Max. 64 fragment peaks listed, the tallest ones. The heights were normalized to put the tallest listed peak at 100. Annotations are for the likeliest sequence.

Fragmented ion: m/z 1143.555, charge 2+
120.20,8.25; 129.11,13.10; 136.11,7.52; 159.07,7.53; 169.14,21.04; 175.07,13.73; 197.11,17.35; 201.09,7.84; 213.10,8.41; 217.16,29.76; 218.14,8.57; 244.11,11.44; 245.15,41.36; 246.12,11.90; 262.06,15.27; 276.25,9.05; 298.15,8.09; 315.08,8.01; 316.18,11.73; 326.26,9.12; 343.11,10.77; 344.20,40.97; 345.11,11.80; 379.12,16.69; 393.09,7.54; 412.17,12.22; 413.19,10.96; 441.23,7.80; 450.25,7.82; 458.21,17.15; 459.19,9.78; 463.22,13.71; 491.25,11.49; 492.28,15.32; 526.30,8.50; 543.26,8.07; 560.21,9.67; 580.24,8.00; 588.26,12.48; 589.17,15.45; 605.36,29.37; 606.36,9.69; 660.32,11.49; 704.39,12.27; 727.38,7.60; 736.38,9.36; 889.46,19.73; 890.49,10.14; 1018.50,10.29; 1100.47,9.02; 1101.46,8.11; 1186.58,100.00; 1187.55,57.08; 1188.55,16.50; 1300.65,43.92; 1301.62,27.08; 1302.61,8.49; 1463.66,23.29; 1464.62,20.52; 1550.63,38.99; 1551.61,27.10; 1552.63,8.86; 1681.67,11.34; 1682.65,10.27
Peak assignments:
175.07  y1
276.25  y2
379.12  y3
492.28  y4
704.39  y6
889.46  y8
1018.50  y9
1186.58  y11
1300.65  y12
1463.66  y13
1550.63  y14
245.15  b2
344.20  b3
491.25  b4
736.38  b6
1100.47  b9
326.26  b3-H2O
217.16  a2
316.18  a3
463.22  a4
588.26  b5-NH3 or y5-NH3
605.36  y5 or b5
1681.67  b15 or y15
136.11  Imm-Y
890.49  y8 M+1
1187.55  y11 M+1
1301.62  y12 M+1
1464.62  y13 M+1
1551.61  y14 M+1
Shortlist:
1. FPVFNMSYNPAENAVLLCTR, almost certain, 99%
PTMs: none
Elemental formula: C103H156N26O29S2
Share of listed intensity explained: 65%
Protein: Coatomer subunit alpha (COPA, P53621)
Organism: Homo sapiens
Neutral mass: 2285.095 Da
Order not fixed by the main ion series: F1-P2, N5-M6, P10-A11, N13-A14, V15-L16

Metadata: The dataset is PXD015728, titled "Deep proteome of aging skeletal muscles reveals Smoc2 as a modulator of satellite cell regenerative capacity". Taxonomy: Homo sapiens. Protease: trypsin. Mass spectrometer: Orbitrap Fusion Lumos. Expect fragment mass errors of up to 0.5 m/z.